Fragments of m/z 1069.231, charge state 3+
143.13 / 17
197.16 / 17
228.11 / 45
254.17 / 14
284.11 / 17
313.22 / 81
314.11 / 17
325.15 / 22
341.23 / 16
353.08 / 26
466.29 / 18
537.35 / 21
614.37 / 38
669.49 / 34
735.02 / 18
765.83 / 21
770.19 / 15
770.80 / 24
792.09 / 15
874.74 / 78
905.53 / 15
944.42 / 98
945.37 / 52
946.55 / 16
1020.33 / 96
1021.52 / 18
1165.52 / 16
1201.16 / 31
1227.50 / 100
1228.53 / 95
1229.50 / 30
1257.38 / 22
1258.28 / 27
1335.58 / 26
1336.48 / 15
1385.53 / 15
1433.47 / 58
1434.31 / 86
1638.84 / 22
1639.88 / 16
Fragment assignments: 944.42 (y9), 1227.50 (y12), 614.37 (y12++), 1165.52 (y22++), 1257.38 (y24++), 1335.58 (y26++), 1433.47 (y28++), 228.11 (b3), 341.23 (b4), 537.35 (b6), 765.83 (b16-H2O++), 143.13 (a2), 313.22 (a4), 945.37 (y9 iso1), 1228.53 (y12 iso1)
Hits:
1) LGGIPVGVIAVETRSVEMAVPADPANLDSEAK | 0.60
Observed mass: 3204.671 Da

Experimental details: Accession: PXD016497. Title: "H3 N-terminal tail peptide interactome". The sample originates from Xenopus laevis. Conditions of this sample: material: egg extract; extract: biotinylated H3.3 N-terminal tail peptide pull-down, streptavidin beads. The proteins had been digested by trypsin. Instrument: Orbitrap Fusion, HCD. Expect fragment mass errors of up to 0.5 m/z.